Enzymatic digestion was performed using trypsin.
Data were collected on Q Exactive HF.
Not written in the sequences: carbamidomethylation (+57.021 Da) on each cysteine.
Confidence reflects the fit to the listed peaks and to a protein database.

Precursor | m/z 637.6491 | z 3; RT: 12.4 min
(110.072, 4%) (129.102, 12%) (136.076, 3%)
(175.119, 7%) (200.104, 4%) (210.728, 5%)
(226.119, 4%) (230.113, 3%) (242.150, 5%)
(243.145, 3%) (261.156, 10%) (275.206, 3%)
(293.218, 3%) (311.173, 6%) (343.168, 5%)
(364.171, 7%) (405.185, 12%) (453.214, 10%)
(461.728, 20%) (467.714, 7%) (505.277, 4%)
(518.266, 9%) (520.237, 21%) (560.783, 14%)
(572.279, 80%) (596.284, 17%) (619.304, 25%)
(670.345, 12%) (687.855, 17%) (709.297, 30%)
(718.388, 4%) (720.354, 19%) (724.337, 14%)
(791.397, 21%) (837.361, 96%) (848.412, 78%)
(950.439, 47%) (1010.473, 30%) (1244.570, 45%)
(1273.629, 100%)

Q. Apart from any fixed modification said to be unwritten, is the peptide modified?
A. No, none.

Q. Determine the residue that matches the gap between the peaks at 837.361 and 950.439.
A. A gap of 113.078 fits leucine or isoleucine (L/I), residue mass 113.084.

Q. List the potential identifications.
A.
1. GDEGGRHQLIGATVGSDNK (0.99)

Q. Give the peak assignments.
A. 837.361 = b_8+; 848.412 = y_9+; 950.439 = b_9+; 709.297 = b_7+; 619.304 = y_6+; 791.397 = y_8+; 520.237 = y_5+; 720.354 = y_7+; 687.855 = b_14-NH3++; 560.783 = b_11++; 129.102 = y_1-H2O+; 670.345 = y_13++; 261.156 = y_2+; 242.150 = int. QL; 110.072 = H immonium; 243.145 = y_2-H2O+; 230.113 = int. GAT